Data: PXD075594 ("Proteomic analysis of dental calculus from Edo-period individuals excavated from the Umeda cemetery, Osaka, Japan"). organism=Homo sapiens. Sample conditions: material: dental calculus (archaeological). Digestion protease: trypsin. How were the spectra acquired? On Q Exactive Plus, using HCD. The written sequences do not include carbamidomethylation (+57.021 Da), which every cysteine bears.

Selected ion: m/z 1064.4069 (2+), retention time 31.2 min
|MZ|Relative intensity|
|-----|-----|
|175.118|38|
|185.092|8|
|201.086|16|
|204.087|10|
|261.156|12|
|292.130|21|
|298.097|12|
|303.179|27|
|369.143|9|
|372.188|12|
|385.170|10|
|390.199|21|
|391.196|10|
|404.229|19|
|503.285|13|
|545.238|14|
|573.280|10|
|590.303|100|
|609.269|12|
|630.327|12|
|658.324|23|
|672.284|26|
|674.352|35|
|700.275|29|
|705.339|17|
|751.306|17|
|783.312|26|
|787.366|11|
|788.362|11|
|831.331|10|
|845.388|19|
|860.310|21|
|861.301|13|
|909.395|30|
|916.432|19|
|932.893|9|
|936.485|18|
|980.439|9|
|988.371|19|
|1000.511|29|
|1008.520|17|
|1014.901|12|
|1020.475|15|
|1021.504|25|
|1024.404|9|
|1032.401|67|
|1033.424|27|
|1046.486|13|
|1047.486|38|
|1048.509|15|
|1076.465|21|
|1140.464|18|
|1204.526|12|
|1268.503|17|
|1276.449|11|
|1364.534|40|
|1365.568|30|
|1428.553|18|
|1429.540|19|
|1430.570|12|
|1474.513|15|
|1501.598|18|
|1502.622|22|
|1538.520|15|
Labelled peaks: y(1) (175.118), y(3) (303.179), y(4) (404.229), y(5) (590.303), y(6) (705.339), y(8) (909.395), y(9) (980.439), y(10) (1140.464), y(11) (1268.503), y(12) (1428.553), y(13)++ (783.312), b(2) (201.086), b(6) (700.275), b(7) (860.310), b(8) (988.371), b(11) (1276.449), b(13) (1538.520), y(5)-NH3 (573.280), y(9)-CH4SO (916.432), y(10)-CH4SO (1076.465), y(11)-CH4SO (1204.526), y(13)-CH4SO++ (751.306), b(4)-H2O (385.170), b(13)-CH4SO (1474.513), a(6) (672.284)
Shortlist:
* AETTCHCQCAGM[Oxidation]DWTGAR | 0.99
Modified residues: oxidation on M12; Chemical formula: C82H126N28O31S4; Calculated monoisotopic mass: 2126.8027 Da; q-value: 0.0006; From protein: Resistin (RETN, Q9HD89); Protein's organism: Homo sapiens